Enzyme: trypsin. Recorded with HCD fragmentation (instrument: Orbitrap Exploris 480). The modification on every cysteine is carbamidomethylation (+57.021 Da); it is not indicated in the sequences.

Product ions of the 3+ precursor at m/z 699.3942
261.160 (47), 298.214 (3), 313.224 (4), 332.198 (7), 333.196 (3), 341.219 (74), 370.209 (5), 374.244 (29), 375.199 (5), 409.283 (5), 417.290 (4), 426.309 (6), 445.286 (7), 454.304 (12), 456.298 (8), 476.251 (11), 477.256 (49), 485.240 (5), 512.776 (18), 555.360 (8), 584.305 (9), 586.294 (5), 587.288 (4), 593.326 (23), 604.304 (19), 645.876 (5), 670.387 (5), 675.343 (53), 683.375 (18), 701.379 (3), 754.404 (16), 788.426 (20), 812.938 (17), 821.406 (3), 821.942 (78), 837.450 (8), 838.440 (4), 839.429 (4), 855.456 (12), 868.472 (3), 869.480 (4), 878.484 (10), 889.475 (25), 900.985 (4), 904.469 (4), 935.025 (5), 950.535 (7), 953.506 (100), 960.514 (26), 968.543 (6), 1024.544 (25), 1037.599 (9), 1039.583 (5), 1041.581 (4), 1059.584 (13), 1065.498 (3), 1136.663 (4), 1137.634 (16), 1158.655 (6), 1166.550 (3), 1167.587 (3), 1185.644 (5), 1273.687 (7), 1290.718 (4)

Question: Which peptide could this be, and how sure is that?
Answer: {"LNIIPGSKDVVATLAQTAER": "high"}

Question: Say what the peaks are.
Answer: {"821.942": "y16^2", "341.219": "b3", "675.343": "y6", "960.514": "y9", "889.475": "y8", "788.426": "y7", "604.304": "y5", "812.938": "y16-H2O^2", "1059.584": "y10", "454.304": "b4", "476.251": "y4", "878.484": "y17^2", "584.305": "int. PGSKDV", "1037.599": "b10", "1273.687": "y12", "1158.655": "y11", "426.309": "a4", "586.294": "y5-H2O", "935.025": "y18^2", "375.199": "y3", "485.240": "int. PGSKD", "370.209": "int. PGSK", "645.876": "b13-H2O^2", "869.480": "y17-H2O^2", "313.224": "a3", "1136.663": "b11", "1041.581": "y10-H2O"}

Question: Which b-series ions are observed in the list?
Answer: b3, b4, b10 and b11.

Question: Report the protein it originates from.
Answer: Universal stress family protein (MXAN_7164, Q1CWE6), residues 380 to 399.